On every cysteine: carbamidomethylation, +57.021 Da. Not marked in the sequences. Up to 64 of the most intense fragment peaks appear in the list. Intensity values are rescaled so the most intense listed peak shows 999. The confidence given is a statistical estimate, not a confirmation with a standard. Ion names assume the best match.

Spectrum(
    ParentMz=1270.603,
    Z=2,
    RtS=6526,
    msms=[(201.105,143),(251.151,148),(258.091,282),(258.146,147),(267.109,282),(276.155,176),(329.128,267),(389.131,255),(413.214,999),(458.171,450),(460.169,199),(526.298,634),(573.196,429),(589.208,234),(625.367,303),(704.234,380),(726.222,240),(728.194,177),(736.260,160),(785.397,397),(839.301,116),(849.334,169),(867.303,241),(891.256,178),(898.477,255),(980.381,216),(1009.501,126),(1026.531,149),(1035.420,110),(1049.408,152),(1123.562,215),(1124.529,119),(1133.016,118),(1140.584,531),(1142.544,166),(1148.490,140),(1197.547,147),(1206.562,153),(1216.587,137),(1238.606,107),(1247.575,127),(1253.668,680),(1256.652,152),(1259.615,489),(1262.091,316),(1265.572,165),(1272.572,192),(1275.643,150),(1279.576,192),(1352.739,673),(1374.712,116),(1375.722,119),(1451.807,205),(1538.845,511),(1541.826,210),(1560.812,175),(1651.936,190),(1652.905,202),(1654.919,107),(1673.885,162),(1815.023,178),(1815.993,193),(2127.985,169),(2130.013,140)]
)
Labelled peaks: nothing assigned
Rank 1: no reliable match

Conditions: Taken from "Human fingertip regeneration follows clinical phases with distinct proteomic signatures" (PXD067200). The specimen is from Homo sapiens. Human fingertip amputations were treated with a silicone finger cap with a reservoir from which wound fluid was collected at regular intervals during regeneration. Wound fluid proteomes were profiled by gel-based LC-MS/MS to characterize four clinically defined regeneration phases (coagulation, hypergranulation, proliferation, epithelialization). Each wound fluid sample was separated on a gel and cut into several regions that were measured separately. Sample conditions: material: wound fluid; clinical group: fingertip amputation wound; treatment: silicone finger cap. The digesting enzyme was trypsin. The instrument in this experiment was Q Exactive HF.